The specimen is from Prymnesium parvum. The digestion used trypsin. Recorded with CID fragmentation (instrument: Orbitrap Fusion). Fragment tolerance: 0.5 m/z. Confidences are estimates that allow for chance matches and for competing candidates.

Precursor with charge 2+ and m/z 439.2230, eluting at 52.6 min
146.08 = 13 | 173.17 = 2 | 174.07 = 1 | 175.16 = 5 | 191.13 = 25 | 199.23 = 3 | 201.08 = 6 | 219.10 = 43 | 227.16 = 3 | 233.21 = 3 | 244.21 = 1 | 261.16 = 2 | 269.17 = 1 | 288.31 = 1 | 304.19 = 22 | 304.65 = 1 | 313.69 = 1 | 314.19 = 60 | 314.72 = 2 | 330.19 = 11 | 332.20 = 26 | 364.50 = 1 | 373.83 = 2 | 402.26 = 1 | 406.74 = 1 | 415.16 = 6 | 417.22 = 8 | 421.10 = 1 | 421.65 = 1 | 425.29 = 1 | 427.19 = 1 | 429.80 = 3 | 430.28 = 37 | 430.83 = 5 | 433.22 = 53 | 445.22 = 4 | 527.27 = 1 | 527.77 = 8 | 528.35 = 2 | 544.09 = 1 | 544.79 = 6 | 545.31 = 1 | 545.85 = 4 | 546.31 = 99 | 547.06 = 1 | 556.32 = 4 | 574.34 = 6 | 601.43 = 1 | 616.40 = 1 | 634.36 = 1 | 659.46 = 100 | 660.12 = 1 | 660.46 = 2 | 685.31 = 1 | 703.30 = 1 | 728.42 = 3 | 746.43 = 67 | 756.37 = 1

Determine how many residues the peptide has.
Residues: 7.

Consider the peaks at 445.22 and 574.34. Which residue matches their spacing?
The spacing of 129.12 matches glutamate (E), whose residue mass is 129.04.

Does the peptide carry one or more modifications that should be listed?
No, none to report.

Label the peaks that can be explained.
175.16 [y1+], 433.22 [y3+], 546.31 [y4+], 659.46 [y5+], 330.19 [y5++], 746.43 [y6+], 373.83 [y6++], 219.10 [b2+], 332.20 [b3+], 445.22 [b4+], 574.34 [b5+], 415.16 [y3-H2O+], 728.42 [y6-H2O+], 201.08 [b2-H2O+], 314.19 [b3-H2O+], 556.32 [b5-H2O+], 191.13 [a2+], 417.22 [a4+], 304.19 [y2+ or a3+], 430.28 [precursor-H2O++]

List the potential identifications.
MSILEER, probability 99%

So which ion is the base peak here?
m/z: 659.46 | Ion: y5+ | Description: the last 5 residues (ILEER), charge 1+

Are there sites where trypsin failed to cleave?
Missed sites: 0.

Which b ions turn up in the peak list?
b2, b3, b4 and b5.

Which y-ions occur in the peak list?
y1, y3, y4, y5 and y6.